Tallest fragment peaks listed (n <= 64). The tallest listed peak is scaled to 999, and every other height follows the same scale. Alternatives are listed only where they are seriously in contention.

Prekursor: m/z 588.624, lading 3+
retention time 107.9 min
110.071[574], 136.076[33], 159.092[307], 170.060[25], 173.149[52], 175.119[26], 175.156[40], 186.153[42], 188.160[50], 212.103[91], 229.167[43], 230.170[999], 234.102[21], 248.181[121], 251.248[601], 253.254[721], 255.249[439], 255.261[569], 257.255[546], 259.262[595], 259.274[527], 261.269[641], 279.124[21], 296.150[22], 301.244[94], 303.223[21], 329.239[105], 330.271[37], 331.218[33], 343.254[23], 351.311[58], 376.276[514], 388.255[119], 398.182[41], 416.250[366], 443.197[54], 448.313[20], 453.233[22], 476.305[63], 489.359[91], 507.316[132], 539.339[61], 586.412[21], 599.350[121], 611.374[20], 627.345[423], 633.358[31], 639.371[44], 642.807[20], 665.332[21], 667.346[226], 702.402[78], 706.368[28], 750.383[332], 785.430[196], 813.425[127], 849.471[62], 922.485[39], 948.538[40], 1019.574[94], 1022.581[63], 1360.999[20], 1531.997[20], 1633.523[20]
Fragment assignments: y1 +K[TMT6plex] = 376.276, y2 +M = 507.316, y3 +C[Carbamidomethyl] = 667.346, b1 +[TMT6plex]-W = 416.250, b3 +PN = 627.345, b4 +W = 813.425, y4-CH4SO = 750.383, a1 = 388.255, a3 = 599.350, a4 = 785.430, int PNW = 398.182, imm H = 110.071, imm W = 159.092, tag ion = 230.170
Possible identities:
- [TMT6plex]-WPNWHM[Oxidation]C[Carbamidomethyl]MK[TMT6plex] - 0.99
Matched intensity: 41% | Bonds covered: 6 of 8 | Protein: Uncharacterized protein (MGAL_10B015329, A0A8B6FEK6) | Residues: 137-145 | Protein's organism: Mytilus galloprovincialis

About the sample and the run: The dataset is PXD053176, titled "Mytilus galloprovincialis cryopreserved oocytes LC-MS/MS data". Material from Mytilus galloprovincialis was analysed. Experimental condition: material: oocytes; multiplexed conditions: seawater control, DMSO 1.5 M, ethylene glycol 1.5 M, each cryoprotectant with flash freezing or monitored slow freezing; fraction: 8. Proteins were subjected to digestion with trypsin. The experiment used LTQ Orbitrap Elite as its mass spectrometer.